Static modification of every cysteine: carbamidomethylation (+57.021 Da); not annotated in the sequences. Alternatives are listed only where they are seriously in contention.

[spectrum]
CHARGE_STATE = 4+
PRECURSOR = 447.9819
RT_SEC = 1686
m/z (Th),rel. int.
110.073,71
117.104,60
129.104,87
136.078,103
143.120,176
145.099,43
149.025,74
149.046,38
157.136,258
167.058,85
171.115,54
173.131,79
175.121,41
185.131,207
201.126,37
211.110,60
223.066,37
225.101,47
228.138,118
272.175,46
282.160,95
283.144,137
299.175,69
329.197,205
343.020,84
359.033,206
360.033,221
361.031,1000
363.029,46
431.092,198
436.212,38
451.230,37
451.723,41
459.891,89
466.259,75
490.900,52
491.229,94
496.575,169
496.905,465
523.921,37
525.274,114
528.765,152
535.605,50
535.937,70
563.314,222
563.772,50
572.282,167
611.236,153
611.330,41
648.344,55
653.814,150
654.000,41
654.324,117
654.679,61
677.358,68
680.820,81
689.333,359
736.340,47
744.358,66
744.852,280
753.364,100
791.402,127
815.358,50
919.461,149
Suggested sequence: LAVQAYSHQNNPHGPR
Confidence in the match: 0.99
Mods: none; Calculated monoisotopic mass: 1787.8816 Da; Explained intensity: 49%; Bond coverage: 14 of 15; Protein match: Gap junction gamma-1 protein (GJC1, P36383); Measured neutral mass: 1787.898 Da; Stretches of unproven order: L1-A2
Assignments: {"imm. H": 110.073, "imm. Y": 136.078, "int. AV-CO": 143.120, "a2+": 157.136, "int. AV": 171.115, "y1+": 175.121, "b2+": 185.131, "int. SH": 225.101, "int. VQ": 228.138, "y2+": 272.175, "y5++": 282.160, "int. AVQ": 299.175, "y3+": 329.197, "y11+++": 436.212, "y8-NH3++": 451.723, "y12+++": 459.891, "y4+": 466.259, "y9++": 528.765, "y14+++": 535.605, "y14+++ M+1": 535.937, "y5+": 563.314, "y10-NH3++": 563.772, "y10++": 572.282, "y11++": 653.814, "y6+": 677.358, "y12-NH3++": 680.820, "y12++": 689.333, "y13-H2O++": 744.358, "y13-NH3++": 744.852, "y13++": 753.364, "y7+": 791.402, "y8+": 919.461}

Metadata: The sample comes from Homo sapiens. How were the ions fragmented? By HCD.